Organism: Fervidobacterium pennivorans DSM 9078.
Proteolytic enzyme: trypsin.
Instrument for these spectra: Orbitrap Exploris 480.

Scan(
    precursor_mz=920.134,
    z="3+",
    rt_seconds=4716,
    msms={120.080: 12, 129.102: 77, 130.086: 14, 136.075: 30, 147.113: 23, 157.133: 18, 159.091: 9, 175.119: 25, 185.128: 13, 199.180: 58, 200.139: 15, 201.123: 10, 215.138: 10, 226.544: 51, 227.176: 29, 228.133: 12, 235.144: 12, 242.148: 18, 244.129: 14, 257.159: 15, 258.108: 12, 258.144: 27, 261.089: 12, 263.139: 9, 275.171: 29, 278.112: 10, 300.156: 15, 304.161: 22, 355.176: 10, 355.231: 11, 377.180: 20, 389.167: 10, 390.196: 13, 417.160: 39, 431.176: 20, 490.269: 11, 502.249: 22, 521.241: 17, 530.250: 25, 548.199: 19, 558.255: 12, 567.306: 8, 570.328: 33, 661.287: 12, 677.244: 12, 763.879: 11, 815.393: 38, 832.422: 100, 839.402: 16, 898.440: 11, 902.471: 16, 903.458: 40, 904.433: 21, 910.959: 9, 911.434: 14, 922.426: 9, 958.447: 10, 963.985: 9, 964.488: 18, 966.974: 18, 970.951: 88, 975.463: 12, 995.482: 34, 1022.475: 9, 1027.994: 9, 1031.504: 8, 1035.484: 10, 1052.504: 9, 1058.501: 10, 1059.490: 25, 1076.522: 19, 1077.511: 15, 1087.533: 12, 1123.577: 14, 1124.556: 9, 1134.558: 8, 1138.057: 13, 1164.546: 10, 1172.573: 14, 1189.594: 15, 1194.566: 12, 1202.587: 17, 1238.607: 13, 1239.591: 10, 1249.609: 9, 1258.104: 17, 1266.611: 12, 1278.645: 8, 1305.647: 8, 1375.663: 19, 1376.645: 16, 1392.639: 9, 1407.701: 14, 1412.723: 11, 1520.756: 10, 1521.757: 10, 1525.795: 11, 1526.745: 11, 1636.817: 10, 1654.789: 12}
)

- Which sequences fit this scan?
  ILQETLQHSVEELDKYPTIMDQK (confidence 0.99)

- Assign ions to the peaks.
  129.102  y1-18
130.086  y1-17
136.075  imm. Y
147.113  y1
199.180  a2
227.176  b2
257.159  y2-18
258.144  y2-17
275.171  y2
355.231  b3
390.196  y3
521.241  y4
558.255  PTIMD internal
567.306  b5-18
815.393  y7-17
832.422  y7
898.440  y15(2+)
958.447  y16-17(2+)
963.985  b16(2+)
964.488  b16(2+) M+1
966.974  y16(2+)
995.482  y8
1022.475  y17-17(2+)
1087.533  y18(2+)
1123.577  y9
1138.057  y19(2+)
1202.587  y20(2+)
1238.607  y10
1258.104  y21-17(2+)
1266.611  y21(2+)
1278.645  b11
1407.701  b12

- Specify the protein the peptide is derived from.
  Butyrate kinase (ENT78_00710, A0A7V4KBC8), residues 24 to 46 (shared; other genes: 1).